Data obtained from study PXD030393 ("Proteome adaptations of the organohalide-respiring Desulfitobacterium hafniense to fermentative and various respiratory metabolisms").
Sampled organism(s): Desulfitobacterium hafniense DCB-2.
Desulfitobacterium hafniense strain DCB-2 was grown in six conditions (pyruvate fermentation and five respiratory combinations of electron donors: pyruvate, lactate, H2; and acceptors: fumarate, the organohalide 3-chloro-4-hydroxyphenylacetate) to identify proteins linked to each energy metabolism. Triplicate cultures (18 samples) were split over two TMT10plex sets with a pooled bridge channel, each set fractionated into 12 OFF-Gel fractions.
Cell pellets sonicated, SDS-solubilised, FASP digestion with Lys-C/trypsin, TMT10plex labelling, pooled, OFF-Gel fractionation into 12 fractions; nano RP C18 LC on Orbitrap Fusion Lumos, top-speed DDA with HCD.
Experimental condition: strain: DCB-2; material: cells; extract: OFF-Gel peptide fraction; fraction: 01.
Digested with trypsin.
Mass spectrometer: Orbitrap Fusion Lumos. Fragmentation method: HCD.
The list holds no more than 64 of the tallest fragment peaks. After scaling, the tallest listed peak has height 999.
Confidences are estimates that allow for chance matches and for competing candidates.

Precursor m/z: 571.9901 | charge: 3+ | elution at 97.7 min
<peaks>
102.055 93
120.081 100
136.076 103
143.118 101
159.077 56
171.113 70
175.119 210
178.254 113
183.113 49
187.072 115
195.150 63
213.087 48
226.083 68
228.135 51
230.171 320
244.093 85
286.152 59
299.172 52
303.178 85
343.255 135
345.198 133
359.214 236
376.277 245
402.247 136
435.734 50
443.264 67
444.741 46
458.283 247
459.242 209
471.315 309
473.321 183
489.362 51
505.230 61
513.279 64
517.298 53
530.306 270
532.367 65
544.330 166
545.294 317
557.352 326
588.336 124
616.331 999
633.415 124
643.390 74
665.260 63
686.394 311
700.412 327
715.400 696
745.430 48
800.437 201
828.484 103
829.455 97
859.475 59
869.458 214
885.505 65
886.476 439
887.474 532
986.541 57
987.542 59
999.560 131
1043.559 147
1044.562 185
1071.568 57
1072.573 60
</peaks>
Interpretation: (+229.16)-EWAVLGEGIQVQR [99%]
Molecular formula: C74[13C]4H125N20[15N]O22
Precursor error: +4.2 ppm
Bond coverage: 12 of 12
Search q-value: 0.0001
From protein: Methionine--tRNA ligase (metG, B8FY31)
Residues: 486-498
Species: Desulfitobacterium hafniense
Observed mass: 1712.948 Da
Labelled peaks: 616.331 b3, 715.400 b4, 886.476 y8, 700.412 y6, 230.171 cleaved tag, 545.294 b2, 530.306 y4, 359.214 b1, 869.458 y8-NH3, 175.119 y1, 402.247 y3, 999.560 y9, 588.336 a3, 187.072 GE internal, 828.484 b5, 143.118 AV-CO internal, 829.455 y7, 102.055 E immonium, 244.093 GEG internal, 303.178 y2, 643.390 y5, 171.113 AV internal, 226.083 GEG-H2O internal, 885.505 b6, 513.279 y4-NH3, 1072.573 b8 iso1, 286.152 y2-NH3, 1071.568 b8, 159.077 GE-CO internal, 517.298 a2, 299.172 GIQ internal, 228.135 QV internal